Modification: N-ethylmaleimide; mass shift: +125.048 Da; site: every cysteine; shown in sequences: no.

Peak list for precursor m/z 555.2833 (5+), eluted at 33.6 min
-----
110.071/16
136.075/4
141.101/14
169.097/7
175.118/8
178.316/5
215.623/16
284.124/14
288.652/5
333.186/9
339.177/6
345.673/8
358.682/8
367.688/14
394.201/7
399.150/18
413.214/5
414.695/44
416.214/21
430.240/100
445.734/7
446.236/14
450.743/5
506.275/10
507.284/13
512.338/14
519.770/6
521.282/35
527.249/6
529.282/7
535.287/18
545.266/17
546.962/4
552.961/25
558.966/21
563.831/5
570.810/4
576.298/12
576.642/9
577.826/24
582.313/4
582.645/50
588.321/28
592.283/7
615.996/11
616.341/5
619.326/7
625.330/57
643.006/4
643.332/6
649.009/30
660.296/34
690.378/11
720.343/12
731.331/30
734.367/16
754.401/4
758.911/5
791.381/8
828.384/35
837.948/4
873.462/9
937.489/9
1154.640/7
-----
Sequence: RPAGGHTGPPLLPQHSAAQAPADDPASR, 99%
Elemental formula: C118H186N40O38
Monoisotopic mass: 2771.3852 Da
Cleavages seen: 19 of 27
Protein: BY PROTMAP: gi|342319048|gb|EGU11000.1| putative DNA-binding protein cre-1 [Rhodotorula glutinis ATCC 204091] (FGENESH: predicted gene_14.38, A0A0K3CPK2)
Residues: 407-434
Taxon: Rhodotorula toruloides
Residues the ladder does not order: R1-H6, P10-L11, P13-Q14, A26-S27
Ions assigned: y1+ +R at 175.118 | y3+ +AS at 333.186 | y4+ +P at 430.240 | y4++ at 215.623 | y5+ +D at 545.266 | y6+ +D at 660.296 | y7+ +A at 731.331 | y8+ +P at 828.384 | y8++ at 414.695 | b6+ at 576.298 | b6++ at 288.652 | b7++ +T at 339.177 | b8+ +G at 734.367 | b8++ at 367.688 | b9++ +P at 416.214 | b11++ +PL at 521.282 | b12+ +L at 1154.640 | b12++ at 577.826 | b14++ +PQ at 690.378 | b15++ +H at 758.911 | b15+++ at 506.275 | b16+++ +S at 535.287 | b17++ +A at 837.948 | b17+++ at 558.966 | b18++ +A at 873.462 | b18+++ at 582.645 | b19++ +Q at 937.489 | b19+++ at 625.330 | b20+++ +A at 649.009 | y4-NH3+ at 413.214 | b8-H2O++ at 358.682 | internal PA-CO at 141.101 | internal PA at 169.097 | internal PAD at 284.124 | internal PADD at 399.150 | internal PQHSAA at 592.283 | H immonium at 110.071

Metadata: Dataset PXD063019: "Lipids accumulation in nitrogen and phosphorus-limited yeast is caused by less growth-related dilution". Species in the dataset: Yarrowia lipolytica and Rhodotorula toruloides. Sample conditions: strain: IFO0880; material: cells; method: label-free data-dependent acquisition, Orbitrap Fusion Lumos. Protease for the digest: trypsin. The fragments were produced by HCD.